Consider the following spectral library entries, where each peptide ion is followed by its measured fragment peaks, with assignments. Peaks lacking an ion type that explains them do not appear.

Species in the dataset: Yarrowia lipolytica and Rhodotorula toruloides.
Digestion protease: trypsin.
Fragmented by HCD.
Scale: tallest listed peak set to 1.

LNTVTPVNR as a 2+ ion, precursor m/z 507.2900
900.490|0.123 [y8], 883.464|0.026 [y8-NH3], 882.476|0.037 [y8-H2O],
786.447|0.727 [y7], 768.436|0.051 [y7-H2O], 685.400|0.425 [y6],
586.331|1.000 [y5], 569.303|0.018 [y5-NH3], 529.302|0.024 [b5],
511.287|0.035 [b5-H2O], 498.777|0.046 [p-NH3(2+)], 498.286|0.191 [p-H2O(2+)],
485.283|0.559 [y4], 468.258|0.023 [y4-NH3], 442.236|0.031 [y8-NH3(2+)],
441.744|0.199 [y8-H2O(2+)], 412.221|0.018 [int. TPVN], 410.240|0.089 [b4-H2O],
384.722|0.315 [y7-H2O(2+)], 329.182|0.186 [b3], 311.171|0.176 [b3-H2O],
293.670|0.027 [y5(2+)], 289.162|0.021 [y2], 243.145|0.035 [y4(2+)],
228.134|0.362 [b2], 216.098|0.045 [int. NT], 211.107|0.108 [b2-NH3],
201.123|0.041 [int. TV], 200.139|0.052 [a2], 198.087|0.021 [int. NT-H2O],
183.112|0.098 [int. TV-H2O], 175.119|0.041 [y1], 173.128|0.042 [int. TV-CO]
How sure: 99%

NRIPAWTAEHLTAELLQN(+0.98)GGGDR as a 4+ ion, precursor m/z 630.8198
1289.683|0.012 [b11], 1039.532|0.030 [b9], 973.020|0.016 [b17(2+)],
908.989|0.145 [b16(2+)], 852.447|0.721 [b15(2+)], 843.440|0.045 [b15-H2O(2+)],
817.380|0.030 [y8], 795.905|1.000 [b14(2+)], 786.902|0.025 [b14-H2O(2+)],
738.399|0.017 [b6], 731.384|0.120 [b13(2+)], 722.379|0.057 [b13-H2O(2+)],
704.295|0.307 [y7], 695.864|0.088 [b12(2+)], 687.270|0.127 [y7-NH3],
686.862|0.029 [b12-H2O(2+)], 686.285|0.044 [y7-H2O], 645.341|0.090 [b11(2+)],
588.800|0.052 [b10(2+)], 576.237|0.390 [y6], 559.211|0.024 [y6-NH3],
461.210|0.097 [y5], 409.194|0.015 [y8(2+)], 404.188|0.049 [y4],
400.682|0.012 [y8-NH3(2+)], 384.234|0.016 [b3], 352.651|0.068 [y7(2+)],
347.167|0.034 [y3], 344.139|0.046 [y7-NH3(2+)], 343.646|0.122 [y7-H2O(2+)],
290.145|0.011 [y2], 288.622|0.021 [y6(2+)], 242.149|0.025 [int. LQ],
232.140|0.014 [b4-H2O(2+)], 175.118|0.036 [y1], 110.071|0.013 [imm H]
How sure: 99%

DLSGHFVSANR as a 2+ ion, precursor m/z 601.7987
1028.483|0.046 [b10], 974.480|0.445 [y9], 956.463|0.026 [y9-H2O],
887.448|0.264 [y8], 843.391|0.035 [b8], 830.425|0.215 [y7],
756.367|0.133 [b7], 693.367|1.000 [y6], 657.300|0.221 [b6],
629.302|0.095 [a6], 593.287|0.211 [p-NH3(2+)], 592.793|0.332 [p-H2O(2+)],
546.299|0.554 [y5], 544.286|0.301 [y10(2+)], 510.230|0.243 [b5],
487.743|0.773 [y9(2+)], 482.235|0.256 [a5], 478.737|0.058 [y9-H2O(2+)],
447.230|0.355 [y4], 444.228|0.301 [y8(2+)], 429.189|0.047 [int. SGHF],
415.717|0.479 [y7(2+)], 360.199|0.060 [y3], 355.161|0.037 [b4-H2O],
342.154|0.029 [int. GHF], 316.151|0.043 [b3], 289.158|0.029 [y2],
285.133|0.051 [int. HF], 282.119|0.077 [int. SGH], 272.135|0.030 [y2-NH3],
264.108|0.034 [int. SGH-H2O], 229.118|0.146 [b2], 201.122|0.466 [a2],
195.087|0.067 [int. GH], 175.118|0.095 [y1], 120.080|0.029 [imm F],
110.070|0.156 [imm H]
How sure: 99%

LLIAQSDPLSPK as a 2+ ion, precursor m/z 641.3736
1055.569|0.656 [y10], 942.486|1.000 [y9], 871.448|0.424 [y8],
854.428|0.130 [y8-NH3], 743.394|0.459 [y7], 541.335|0.397 [y5],
471.747|0.053 [y9(2+)], 436.230|0.073 [y8(2+)], 395.230|0.102 [int. PLSP],
340.259|0.193 [b3], 331.196|0.123 [y3], 313.186|0.088 [y3-H2O],
244.165|0.207 [y2], 227.174|0.758 [b2], 199.179|0.518 [a2],
185.128|0.090 [int. IA], 157.132|0.073 [int. IA-CO], 147.112|0.098 [y1],
130.085|0.055 [y1-NH3], 129.101|0.200 [y1-H2O]
How sure: 99%

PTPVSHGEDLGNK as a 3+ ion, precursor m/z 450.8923
1055.508|0.090 [y10], 956.442|0.456 [y9], 869.410|0.162 [y8],
732.351|0.440 [y7], 675.328|0.051 [y6], 627.309|0.203 [y12(2+)],
607.279|0.050 [int. PVSHGE], 576.786|1.000 [y11(2+)], 568.273|0.044 [y11-NH3(2+)],
567.782|0.083 [y11-H2O(2+)], 546.286|0.111 [y5], 528.259|0.122 [y10(2+)],
478.725|0.351 [y9(2+)], 461.211|0.048 [b9(2+) 13C], 460.710|0.046 [b9(2+)],
439.155|0.060 [int. HGED], 435.209|0.130 [y8(2+)], 431.261|0.267 [y4],
421.218|0.082 [int. PVSH], 384.859|0.153 [y11(3+)], 318.176|0.117 [y3],
302.100|0.040 [int. GED], 284.159|0.084 [int. PVS], 261.154|0.096 [y2],
244.128|0.054 [y2-NH3], 225.098|0.109 [int. SH], 199.107|0.422 [b2],
197.127|0.100 [int. PV], 197.102|0.054 [int. SH-CO], 181.096|0.054 [b2-H2O],
171.112|0.936 [a2], 169.133|0.334 [int. PV-CO], 147.112|0.133 [y1],
130.085|0.101 [y1-NH3], 129.101|0.384 [y1-H2O], 110.070|0.135 [imm H]
How sure: 99%